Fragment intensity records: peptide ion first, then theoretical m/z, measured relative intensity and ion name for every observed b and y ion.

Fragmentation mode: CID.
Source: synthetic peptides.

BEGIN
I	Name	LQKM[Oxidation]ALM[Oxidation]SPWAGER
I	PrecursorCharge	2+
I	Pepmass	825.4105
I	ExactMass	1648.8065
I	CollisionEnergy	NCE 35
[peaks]
361.183 (177) <y3>
370.245 (59) <b3>
432.220 (177) <y4>
517.280 (118) <b4>
588.317 (118) <b5>
640.792 (118) <y11(2+)>
701.401 (235) <b6>
704.839 (1000) <y12(2+)>
715.352 (647) <y6>
768.869 (59) <y13(2+)>
802.384 (824) <y7>
848.437 (118) <b7>
935.469 (177) <b8>
949.420 (529) <y8>
1062.504 (353) <y9>
1133.541 (471) <y10>
1280.576 (412) <y11>
1289.638 (118) <b11>
1408.671 (118) <y12>
1475.702 (118) <b13>
END

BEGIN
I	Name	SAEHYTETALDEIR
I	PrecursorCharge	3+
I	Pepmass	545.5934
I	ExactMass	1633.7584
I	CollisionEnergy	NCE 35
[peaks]
159.076 (20) <b2>
175.119 (40) <y1>
213.093 (10) <b4(2+)>
288.119 (100) <b3>
323.182 (180) <y5(2+)>
358.701 (60) <y6(2+)>
409.669 (80) <b7(2+)>
417.246 (150) <y3>
425.178 (10) <b4>
460.193 (130) <b8(2+)>
473.746 (40) <y8(2+)>
495.712 (710) <b9(2+)>
524.269 (130) <y9(2+)>
532.273 (1000) <y4>
552.254 (10) <b10(2+)>
609.767 (130) <b11(2+)>
645.357 (690) <y5>
674.331 (100) <y11(2+)>
689.289 (20) <b6>
716.394 (110) <y6>
730.831 (70) <b13(2+)>
738.852 (40) <y12(2+)>
817.441 (70) <y7>
818.332 (110) <b7>
919.379 (80) <b8>
990.416 (170) <b9>
END

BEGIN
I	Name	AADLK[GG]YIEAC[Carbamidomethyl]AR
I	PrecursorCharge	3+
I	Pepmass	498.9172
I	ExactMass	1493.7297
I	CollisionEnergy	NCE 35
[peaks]
143.081 (20) <b2>
175.119 (30) <y1>
203.597 (20) <y3(2+)>
239.116 (40) <y4(2+)>
246.156 (100) <y2>
258.108 (120) <b3>
303.637 (50) <y5(2+)>
307.169 (10) <b5(2+)>
360.179 (200) <y6(2+)>
371.193 (140) <b4>
388.701 (50) <b6(2+)>
406.187 (370) <y3>
441.711 (250) <y7(2+)>
445.243 (460) <b7(2+)>
477.224 (610) <y4>
509.764 (80) <b8(2+)>
545.282 (150) <b9(2+)>
562.779 (270) <y8(2+)>
606.266 (1000) <y5>
613.330 (180) <b5>
619.322 (220) <y9(2+)>
625.298 (20) <b10(2+)>
660.816 (20) <b11(2+)>
676.835 (780) <y10(2+)>
712.354 (80) <y11(2+)>
719.350 (70) <y6>
776.394 (260) <b6>
882.414 (20) <y7>
889.478 (100) <b7>
1018.520 (20) <b8>
END

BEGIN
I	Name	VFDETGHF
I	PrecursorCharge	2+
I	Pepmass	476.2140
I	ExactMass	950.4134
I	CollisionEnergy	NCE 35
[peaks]
247.144 (270) <b2>
360.167 (40) <y3>
362.171 (80) <b3>
393.674 (20) <b7(2+)>
426.680 (40) <y7(2+)>
461.214 (90) <y4>
491.214 (30) <b4>
590.257 (90) <y5>
592.261 (20) <b5>
705.284 (1000) <y6>
786.342 (20) <b7>
852.352 (90) <y7>
END

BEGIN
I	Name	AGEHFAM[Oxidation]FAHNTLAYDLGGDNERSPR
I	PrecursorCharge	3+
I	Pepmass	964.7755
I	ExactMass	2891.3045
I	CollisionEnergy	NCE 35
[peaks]
359.204 (62) <y3>
379.699 (312) <y6(2+)>
380.658 (62) <b7(2+)>
395.167 (125) <b4>
515.305 (188) <y4>
542.236 (312) <b5>
550.776 (1000) <y10(2+)>
608.289 (62) <y11(2+)>
613.273 (250) <b6>
689.821 (125) <y12(2+)>
725.339 (188) <y13(2+)>
757.846 (62) <b14(2+)>
758.390 (250) <y6>
760.308 (188) <b7>
781.882 (125) <y14(2+)>
832.405 (125) <y15(2+)>
839.378 (125) <b15(2+)>
873.417 (250) <y7>
889.427 (500) <y16(2+)>
896.891 (125) <b16(2+)>
907.377 (125) <b8>
930.439 (125) <y8>
953.433 (312) <b17(2+)>
957.956 (62) <y17(2+)>
978.414 (62) <b9>
993.475 (500) <y18(2+)>
1067.009 (625) <y19(2+)>
1067.968 (438) <b20(2+)>
1100.544 (250) <y10>
1115.473 (125) <b10>
1124.990 (62) <b21(2+)>
1140.527 (312) <y20(2+)>
1176.045 (750) <y21(2+)>
1189.511 (125) <b22(2+)>
1249.579 (500) <y22(2+)>
1267.561 (125) <b23(2+)>
1792.775 (125) <b16>
END